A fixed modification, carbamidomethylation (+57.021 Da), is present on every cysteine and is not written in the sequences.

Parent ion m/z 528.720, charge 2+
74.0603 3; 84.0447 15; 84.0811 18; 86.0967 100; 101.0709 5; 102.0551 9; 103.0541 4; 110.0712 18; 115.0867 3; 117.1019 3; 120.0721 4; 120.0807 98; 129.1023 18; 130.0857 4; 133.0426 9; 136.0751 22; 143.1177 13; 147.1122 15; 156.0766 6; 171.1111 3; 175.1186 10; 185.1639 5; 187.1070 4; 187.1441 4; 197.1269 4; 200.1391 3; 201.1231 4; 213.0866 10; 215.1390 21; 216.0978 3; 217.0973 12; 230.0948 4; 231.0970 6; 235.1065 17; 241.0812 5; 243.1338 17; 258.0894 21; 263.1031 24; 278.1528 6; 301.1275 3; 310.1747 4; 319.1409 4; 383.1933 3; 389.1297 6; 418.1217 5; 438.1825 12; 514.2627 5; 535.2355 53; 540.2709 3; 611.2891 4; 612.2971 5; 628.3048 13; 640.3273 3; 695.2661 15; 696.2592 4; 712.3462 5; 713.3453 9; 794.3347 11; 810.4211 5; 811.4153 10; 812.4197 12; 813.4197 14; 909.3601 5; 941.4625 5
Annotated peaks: 147.1122 y1, 278.1528 y2, 438.1825 y3, 535.2355 y4, 695.2661 y5, 794.3347 y6, 909.3601 y7, 263.1031 b2, 129.1023 y1-H2O, 130.0857 y1-NH3, 235.1065 a2, 389.1297 internal-PCM, 418.1217 internal-CPC, 84.0811 K-NH3 immonium, 120.0807 F immonium, 133.0426 C(cam) immonium
Putative peptide: FDVCPCMK
P(correct): 0.99
Other contenders: none close
PTMs: only the fixed ones
Chemical formula: C44H69N11O13S3
Intensity explained: 41%
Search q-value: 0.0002
Precursor neutral mass: 1055.425 Da
Order not shown by the fragments: none

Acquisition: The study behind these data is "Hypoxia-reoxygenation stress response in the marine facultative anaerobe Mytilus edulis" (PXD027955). Material from Mytilus edulis was analysed. Recorded for this sample: material: digestive gland mitochondria; extract: phosphoprotein enrichment; treatment: hypoxia-reoxygenation (10 min anoxia, 15 min reoxygenation). Proteins were digested with trypsin. Mass spectrometer: Q Exactive.